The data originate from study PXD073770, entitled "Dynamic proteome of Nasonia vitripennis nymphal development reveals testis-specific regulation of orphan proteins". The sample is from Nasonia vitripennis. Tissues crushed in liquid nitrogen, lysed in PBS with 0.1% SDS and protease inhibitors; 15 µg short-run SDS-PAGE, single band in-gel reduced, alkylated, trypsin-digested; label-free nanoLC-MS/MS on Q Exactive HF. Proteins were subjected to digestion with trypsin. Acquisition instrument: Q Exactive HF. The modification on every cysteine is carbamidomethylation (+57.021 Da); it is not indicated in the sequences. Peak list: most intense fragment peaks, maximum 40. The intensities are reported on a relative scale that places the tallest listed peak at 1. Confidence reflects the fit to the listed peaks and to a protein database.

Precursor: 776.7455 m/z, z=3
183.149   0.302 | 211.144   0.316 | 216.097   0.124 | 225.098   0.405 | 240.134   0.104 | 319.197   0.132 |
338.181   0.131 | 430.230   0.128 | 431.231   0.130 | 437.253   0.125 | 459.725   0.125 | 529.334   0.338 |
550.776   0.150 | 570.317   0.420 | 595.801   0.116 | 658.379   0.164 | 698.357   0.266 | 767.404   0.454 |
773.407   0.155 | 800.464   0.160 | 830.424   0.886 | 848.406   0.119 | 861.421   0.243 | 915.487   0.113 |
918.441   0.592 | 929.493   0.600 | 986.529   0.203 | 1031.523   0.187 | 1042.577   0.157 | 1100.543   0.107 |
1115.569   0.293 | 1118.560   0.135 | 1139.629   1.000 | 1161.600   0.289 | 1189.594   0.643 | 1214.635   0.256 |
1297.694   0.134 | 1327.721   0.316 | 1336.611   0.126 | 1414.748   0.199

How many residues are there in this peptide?
Residue count: 22.

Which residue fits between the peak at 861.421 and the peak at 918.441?
They sit 57.020 apart, and that matches glycine (G) (residue mass 57.021).

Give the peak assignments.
{"319.197": "y3", "529.334": "y5", "658.379": "y6", "773.407": "y7", "830.424": "y8", "929.493": "y9", "1042.577": "y10", "1139.629": "y11", "570.317": "y11^2", "1297.694": "y13", "698.357": "b6", "861.421": "b7", "918.441": "b8", "459.725": "b8^2", "1031.523": "b9", "1118.560": "b10", "1189.594": "b11", "1100.543": "b10-H2O", "550.776": "b10-H2O^2", "1161.600": "a11", "183.149": "internal PL-CO", "211.144": "internal PL"}

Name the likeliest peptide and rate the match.
1. VRAENQYGISAPLVGDEPITAK (0.99)
Probable second peptide in the scan: HSLVEADINVLGER (2+, m/z 776.41): b2 225.098, b3 338.181, b4 437.253, y7 800.464, y8 915.487, y9 986.529, y10 1115.569, y11 1214.635, y12 1327.721, y13 1414.748